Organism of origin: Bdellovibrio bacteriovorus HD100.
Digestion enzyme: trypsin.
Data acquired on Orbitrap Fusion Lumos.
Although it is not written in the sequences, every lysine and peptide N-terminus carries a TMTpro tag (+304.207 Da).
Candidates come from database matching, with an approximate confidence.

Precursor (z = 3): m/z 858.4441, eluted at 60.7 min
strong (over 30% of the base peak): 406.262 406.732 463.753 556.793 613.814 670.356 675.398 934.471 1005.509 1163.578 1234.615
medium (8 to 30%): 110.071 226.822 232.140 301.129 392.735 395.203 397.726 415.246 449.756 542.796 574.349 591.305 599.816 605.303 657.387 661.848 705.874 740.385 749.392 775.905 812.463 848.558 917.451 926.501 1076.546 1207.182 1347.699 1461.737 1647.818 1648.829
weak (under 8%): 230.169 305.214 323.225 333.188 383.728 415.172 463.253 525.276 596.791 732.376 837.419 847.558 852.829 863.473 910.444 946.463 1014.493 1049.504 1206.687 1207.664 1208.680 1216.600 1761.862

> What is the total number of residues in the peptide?
The peptide is 22 residues long.

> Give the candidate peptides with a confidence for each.
TPATHNWNLASAAPGAYNVSAR
ID confidence: 0.99
Also possible: none

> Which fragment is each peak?
110.07 = Imm-H | 301.13 = int NW | 305.21 = intact tag | 333.19 = y3 | 397.73 = b5-H2O++ | 406.26 = b1 | 406.73 = b5++ | 415.17 = int NWN | 463.75 = b6++ | 556.79 = b7++ | 574.35 = b3 | 605.30 = b8-NH3++ | 613.81 = b8++ | 657.39 = b4-H2O | 661.85 = b9-NH3++ | 670.36 = b9++ | 675.40 = b4 | 705.87 = b10++ | 740.39 = b11-H2O++ | 749.39 = b11++ | 775.91 = b12-H2O++ | 812.46 = b5 | 837.42 = y8 | 917.45 = y9-NH3 | 926.50 = b6 | 934.47 = y9 | 1005.51 = y10 | 1076.55 = y11 | 1163.58 = y12 | 1216.60 = y13-H2O | 1234.62 = y13 | 1347.70 = y14 | 1461.74 = y15 | 1647.82 = y16 | 1648.83 = y16 M+1 | 1761.86 = y17